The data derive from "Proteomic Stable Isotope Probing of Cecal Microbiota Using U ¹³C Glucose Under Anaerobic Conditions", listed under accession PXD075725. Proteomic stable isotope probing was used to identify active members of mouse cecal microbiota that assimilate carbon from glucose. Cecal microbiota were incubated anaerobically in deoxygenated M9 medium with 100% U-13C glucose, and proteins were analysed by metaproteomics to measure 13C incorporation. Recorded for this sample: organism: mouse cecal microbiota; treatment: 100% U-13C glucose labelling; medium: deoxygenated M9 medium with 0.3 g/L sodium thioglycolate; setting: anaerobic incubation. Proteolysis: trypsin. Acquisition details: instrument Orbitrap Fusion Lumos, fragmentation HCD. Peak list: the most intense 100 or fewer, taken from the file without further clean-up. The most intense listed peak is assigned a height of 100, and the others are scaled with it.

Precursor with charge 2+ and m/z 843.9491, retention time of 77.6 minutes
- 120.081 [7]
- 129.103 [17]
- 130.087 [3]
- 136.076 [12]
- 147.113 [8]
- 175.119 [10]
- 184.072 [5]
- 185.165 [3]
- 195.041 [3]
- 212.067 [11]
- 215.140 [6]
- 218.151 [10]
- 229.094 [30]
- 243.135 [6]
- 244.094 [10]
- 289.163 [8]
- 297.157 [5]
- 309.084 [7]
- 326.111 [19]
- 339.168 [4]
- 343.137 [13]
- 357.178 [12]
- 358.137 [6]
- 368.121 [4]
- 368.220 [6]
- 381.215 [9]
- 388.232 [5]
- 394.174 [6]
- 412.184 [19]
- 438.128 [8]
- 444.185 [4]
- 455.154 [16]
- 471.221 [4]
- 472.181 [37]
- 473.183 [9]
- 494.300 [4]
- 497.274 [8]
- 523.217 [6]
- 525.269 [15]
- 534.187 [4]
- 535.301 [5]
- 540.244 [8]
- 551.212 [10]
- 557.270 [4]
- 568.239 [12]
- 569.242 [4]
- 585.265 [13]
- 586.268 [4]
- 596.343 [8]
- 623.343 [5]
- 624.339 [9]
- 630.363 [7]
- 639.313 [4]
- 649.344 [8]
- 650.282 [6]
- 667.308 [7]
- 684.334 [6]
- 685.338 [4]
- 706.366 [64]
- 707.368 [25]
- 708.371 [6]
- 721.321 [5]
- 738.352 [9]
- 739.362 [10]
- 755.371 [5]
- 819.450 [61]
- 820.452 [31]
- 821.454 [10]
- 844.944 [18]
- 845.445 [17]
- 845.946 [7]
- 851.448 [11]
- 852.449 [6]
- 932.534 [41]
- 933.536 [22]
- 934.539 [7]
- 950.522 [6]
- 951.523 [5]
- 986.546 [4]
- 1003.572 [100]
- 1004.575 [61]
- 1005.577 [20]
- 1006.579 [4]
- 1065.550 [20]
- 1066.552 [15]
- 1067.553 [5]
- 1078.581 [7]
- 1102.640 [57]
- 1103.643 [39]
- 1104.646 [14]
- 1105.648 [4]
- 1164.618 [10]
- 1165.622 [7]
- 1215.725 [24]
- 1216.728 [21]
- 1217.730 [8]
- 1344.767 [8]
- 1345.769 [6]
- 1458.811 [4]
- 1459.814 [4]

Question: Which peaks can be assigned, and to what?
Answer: 1003.572 y9+ | 706.366 y6+ | 1004.575 y9+ 13C | 819.450 y7+ | 1102.640 y10+ | 932.534 y8+ | 1103.643 y10+ 13C | 472.181 b4+ | 820.452 y7+ 13C | 229.094 b2+ | 707.368 y6+ 13C | 1215.725 y11+ | 933.536 y8+ 13C | 1216.728 y11+ 13C | 1005.577 y9+ 13C2 | 326.111 b3-NH3+ | 455.154 b4-NH3+ | 1104.646 y10+ 13C2 | 343.137 b3+ | 585.265 b5+ | 568.239 b5-NH3+ | 357.178 NEL internal | 212.067 b2-NH3+ | 244.094 NE internal | 821.454 y7+ 13C2 | 175.119 y1+ | 473.183 b4+ 13C | 289.163 y2+ | 649.344 y5+ | 1344.767 y12+ | 1217.730 y11+ 13C2 | 934.539 y8+ 13C2 | 667.308 b6-NH3+ | 120.081 imm. F | 358.137 NNE internal | 708.371 y6+ 13C2 | 1345.769 y12+ 13C | 215.140 EL-CO internal | 243.135 EL internal | 684.334 b6+ | 535.301 y4+ | 388.232 y3+ | 755.371 b7+ | 471.221 NNEL internal | 444.185 a4+ | 685.338 b6+ 13C | 1006.579 y9+ 13C3 | 339.168 NEL-H2O internal | 1105.648 y10+ 13C3 | 1458.811 y13+ | 557.270 a5+ | 569.242 b5-NH3+ 13C | 1459.814 y13+ 13C | 986.546 y9-NH3+ | 586.268 b5+ 13C

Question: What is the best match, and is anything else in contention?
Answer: NNNELVAILGNFVNR - 0.99

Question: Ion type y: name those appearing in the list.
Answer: y1, y2, y3, y4, y5, y6, y7, y8, y9, y10, y11, y12 and y13.